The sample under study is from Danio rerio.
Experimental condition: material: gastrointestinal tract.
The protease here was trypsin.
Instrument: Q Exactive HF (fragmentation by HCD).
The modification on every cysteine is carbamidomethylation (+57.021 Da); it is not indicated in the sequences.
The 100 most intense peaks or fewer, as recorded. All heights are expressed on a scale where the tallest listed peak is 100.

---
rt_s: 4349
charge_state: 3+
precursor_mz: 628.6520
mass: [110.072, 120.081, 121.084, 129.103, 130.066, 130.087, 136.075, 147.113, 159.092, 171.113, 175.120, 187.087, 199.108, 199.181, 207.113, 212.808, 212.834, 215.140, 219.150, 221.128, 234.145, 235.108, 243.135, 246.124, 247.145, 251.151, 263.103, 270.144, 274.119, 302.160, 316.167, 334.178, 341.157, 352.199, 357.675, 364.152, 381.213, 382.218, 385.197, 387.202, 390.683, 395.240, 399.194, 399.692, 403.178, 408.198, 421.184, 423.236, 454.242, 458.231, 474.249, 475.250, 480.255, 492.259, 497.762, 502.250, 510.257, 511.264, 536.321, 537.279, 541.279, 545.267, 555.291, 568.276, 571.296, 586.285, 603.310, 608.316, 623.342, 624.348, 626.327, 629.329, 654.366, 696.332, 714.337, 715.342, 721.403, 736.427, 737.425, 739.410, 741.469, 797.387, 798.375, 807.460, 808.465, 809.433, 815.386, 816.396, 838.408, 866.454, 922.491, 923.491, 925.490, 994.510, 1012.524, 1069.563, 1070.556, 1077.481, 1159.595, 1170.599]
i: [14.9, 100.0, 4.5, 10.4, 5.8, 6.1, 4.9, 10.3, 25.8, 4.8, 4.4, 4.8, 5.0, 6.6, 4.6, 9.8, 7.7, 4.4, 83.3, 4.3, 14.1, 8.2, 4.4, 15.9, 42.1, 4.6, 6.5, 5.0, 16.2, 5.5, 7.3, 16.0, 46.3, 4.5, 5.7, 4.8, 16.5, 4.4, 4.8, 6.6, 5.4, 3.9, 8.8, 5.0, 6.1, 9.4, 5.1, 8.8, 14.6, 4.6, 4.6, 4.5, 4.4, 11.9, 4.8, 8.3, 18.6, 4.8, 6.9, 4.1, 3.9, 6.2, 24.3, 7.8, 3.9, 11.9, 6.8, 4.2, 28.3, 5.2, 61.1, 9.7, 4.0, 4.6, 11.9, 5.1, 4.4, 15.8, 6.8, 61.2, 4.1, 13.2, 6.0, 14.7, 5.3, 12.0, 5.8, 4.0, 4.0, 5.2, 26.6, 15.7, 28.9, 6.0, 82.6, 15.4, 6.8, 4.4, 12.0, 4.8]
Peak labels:
ion	m/z
imm F	120.08
imm F isotope	121.08
y1-H2O	129.10
y1-NH3	130.09
y1	147.11
a2	171.11
b2	199.11
y2	234.15
b3	270.14
internal-TFD	364.15
y3	381.21
y3 isotope	382.22
b5	458.23
y4	510.26
y4 isotope	511.26
b6-H2O	568.28
b6	586.29
y5	623.34
y5 isotope	624.35
b7-H2O	696.33
b7	714.34
b7 isotope	715.34
y6	736.43
y6 isotope	737.43
b8-H2O	797.39
b8-NH3	798.38
y7	807.46
y7 isotope	808.47
b8	815.39
b8 isotope	816.40
y8	922.49
y8 isotope	923.49
y9	1069.56
b10	1077.48
y10	1170.60
Interpretation: TPATSQQTFDALLEFSK (prob. 99%)
Modified residues: none; Formula: C84H130N20O29; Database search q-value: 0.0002; From protein: Hydroxyacyl-coenzyme A dehydrogenase, mitochondrial (hadh, Q6DI22); Neutral mass: 1882.934 Da; Stretches of unproven order: T1-P2, T4-S5